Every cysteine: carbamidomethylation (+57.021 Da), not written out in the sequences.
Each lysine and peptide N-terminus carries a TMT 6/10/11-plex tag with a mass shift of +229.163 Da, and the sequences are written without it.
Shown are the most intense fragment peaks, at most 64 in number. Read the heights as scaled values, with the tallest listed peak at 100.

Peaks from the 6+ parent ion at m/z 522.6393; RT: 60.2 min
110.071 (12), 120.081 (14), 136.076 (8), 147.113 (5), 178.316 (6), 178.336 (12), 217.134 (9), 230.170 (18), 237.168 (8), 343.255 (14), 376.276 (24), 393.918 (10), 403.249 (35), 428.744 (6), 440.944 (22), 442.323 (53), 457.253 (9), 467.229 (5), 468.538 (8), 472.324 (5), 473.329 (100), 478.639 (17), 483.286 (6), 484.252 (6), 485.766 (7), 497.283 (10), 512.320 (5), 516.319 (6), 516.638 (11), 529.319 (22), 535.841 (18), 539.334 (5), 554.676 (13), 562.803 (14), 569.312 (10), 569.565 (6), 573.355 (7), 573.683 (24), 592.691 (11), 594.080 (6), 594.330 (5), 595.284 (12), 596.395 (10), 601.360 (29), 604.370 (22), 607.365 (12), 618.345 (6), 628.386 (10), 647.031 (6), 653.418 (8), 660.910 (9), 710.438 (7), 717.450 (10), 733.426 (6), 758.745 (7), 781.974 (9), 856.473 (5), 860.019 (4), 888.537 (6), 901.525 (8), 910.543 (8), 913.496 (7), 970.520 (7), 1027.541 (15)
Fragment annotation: {"H immonium": 110.071, "F immonium": 120.081, "tag ion": 230.170, "y2^2": 237.168, "y1": 376.276, "b8^3": 403.249, "b9^3": 440.944, "internal PPTGN": 467.229, "y2": 473.329, "b10^3": 478.639, "b7^2": 535.841, "b12^3": 554.676, "b13^3": 573.683, "internal PPTGNQ": 595.284, "b8^2": 604.370, "b14^3": 607.365, "b9^2": 660.910, "y4": 717.450, "b11^2": 781.974, "b13^2": 860.019, "b14^2": 910.543}
ID: GQAGGKLHIIEVGTPPTGNQPFPK
P(correct): 90%
Molecular formula: C134[13C]12H235N34[15N]3O38 | Bond coverage: 11 of 23 | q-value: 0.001 | Protein match: Clathrin heavy chain 1 (CLTC, Q00610)

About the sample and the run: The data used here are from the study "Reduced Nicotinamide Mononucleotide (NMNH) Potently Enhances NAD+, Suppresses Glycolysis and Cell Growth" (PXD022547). The origin of the sample is Homo sapiens. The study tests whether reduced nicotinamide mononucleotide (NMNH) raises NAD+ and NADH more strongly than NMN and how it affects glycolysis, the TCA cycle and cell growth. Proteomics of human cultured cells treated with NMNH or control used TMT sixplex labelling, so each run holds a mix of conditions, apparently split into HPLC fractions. Experimental condition: material: cultured cells. Proteolytic enzyme: trypsin. Instrument used: Orbitrap Fusion Lumos. Fragmentation used: HCD.